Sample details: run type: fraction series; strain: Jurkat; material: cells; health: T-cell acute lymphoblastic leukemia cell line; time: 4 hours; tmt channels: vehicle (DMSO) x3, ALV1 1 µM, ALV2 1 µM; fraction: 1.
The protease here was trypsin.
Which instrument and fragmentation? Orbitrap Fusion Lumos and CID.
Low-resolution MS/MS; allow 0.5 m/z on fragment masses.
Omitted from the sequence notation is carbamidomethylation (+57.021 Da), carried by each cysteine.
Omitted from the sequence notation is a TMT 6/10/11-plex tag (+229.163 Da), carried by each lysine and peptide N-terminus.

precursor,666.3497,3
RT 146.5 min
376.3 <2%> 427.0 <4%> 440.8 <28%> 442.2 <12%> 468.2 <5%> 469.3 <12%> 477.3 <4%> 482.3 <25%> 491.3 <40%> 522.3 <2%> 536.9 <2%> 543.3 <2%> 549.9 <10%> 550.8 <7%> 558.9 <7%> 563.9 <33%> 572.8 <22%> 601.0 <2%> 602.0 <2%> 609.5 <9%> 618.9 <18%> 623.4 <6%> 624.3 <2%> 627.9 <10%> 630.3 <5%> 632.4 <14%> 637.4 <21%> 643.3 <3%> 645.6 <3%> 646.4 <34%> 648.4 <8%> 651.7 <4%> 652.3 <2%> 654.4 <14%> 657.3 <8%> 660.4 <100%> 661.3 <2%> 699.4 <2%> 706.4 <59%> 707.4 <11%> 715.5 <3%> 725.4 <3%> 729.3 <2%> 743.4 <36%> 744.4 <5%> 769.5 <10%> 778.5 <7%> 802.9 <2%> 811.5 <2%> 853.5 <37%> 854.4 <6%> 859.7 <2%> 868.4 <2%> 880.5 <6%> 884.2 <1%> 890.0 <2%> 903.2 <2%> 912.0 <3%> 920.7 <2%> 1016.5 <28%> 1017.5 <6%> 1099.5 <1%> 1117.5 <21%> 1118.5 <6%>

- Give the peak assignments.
  m/z 440.8: b(6)++
m/z 442.2: b(2)
m/z 482.3: b(7)-H2O++
m/z 491.3: b(7)++
m/z 522.3: y(4)
m/z 563.9: b(8)-H2O++
m/z 572.8: b(8)++
m/z 609.5: y(5)
m/z 618.9: y(10)-H2O++
m/z 627.9: y(10)++
m/z 630.3: b(4)
m/z 637.4: b(9)-H2O++
m/z 646.4: b(9)++
m/z 660.4: parent-H2O+++
m/z 706.4: y(6)
m/z 707.4: y(6) isotope
m/z 725.4: b(5)-H2O
m/z 743.4: b(5)
m/z 744.4: b(5) isotope
m/z 769.5: y(13)-H2O++
m/z 778.5: y(13)++
m/z 802.9: b(12)-H2O++
m/z 853.5: y(7)
m/z 854.4: y(7) isotope
m/z 880.5: b(6)
m/z 912.0: b(14)++
m/z 1016.5: y(8)
m/z 1017.5: y(8) isotope
m/z 1117.5: y(9)
m/z 1118.5: y(9) isotope

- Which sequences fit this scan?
  PDSTLHTYFPSFLSR
Posterior probability: 0.99

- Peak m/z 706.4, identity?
  Ion y(6) is the peak at m/z 706.4: the last 6 residues (PSFLSR), charge 1+.

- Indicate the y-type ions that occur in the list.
  y4, y5, y6, y7, y8, y9, y10 and y13.

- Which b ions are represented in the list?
  b2, b4, b5, b6, b7, b8, b9 and b14.